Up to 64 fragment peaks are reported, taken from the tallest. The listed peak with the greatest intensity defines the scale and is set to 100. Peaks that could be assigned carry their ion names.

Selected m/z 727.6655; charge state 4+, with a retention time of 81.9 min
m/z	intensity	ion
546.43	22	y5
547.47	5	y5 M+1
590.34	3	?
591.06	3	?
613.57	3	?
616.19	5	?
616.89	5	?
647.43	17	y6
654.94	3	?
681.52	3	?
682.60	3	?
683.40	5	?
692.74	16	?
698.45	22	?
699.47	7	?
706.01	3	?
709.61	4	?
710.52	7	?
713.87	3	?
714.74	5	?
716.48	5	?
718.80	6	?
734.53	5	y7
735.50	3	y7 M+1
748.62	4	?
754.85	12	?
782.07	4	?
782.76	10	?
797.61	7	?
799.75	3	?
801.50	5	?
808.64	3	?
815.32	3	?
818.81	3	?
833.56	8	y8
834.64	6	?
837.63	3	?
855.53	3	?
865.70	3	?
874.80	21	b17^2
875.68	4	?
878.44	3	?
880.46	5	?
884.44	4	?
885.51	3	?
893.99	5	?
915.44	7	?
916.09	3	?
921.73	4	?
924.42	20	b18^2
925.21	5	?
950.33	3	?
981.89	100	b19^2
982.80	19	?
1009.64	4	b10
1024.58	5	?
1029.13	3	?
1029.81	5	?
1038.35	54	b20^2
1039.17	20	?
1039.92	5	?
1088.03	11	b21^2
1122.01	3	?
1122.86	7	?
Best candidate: LN(deam)GSIELAPLIGLADRIVDIVSTGQTLK
How sure: 0.75
Observed mass: 2906.633 Da

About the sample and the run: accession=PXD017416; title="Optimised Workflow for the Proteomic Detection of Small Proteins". Sampled organism(s): Bacillus subtilis subsp. subtilis str. 168. Recorded for this sample: strain: 168 trp+; material: cells (intracellular proteins); extract: Lys-C digest; method: LTQ Orbitrap Elite, CID. Fragment ions were generated by CID. Expect fragment mass errors of up to 0.5 m/z.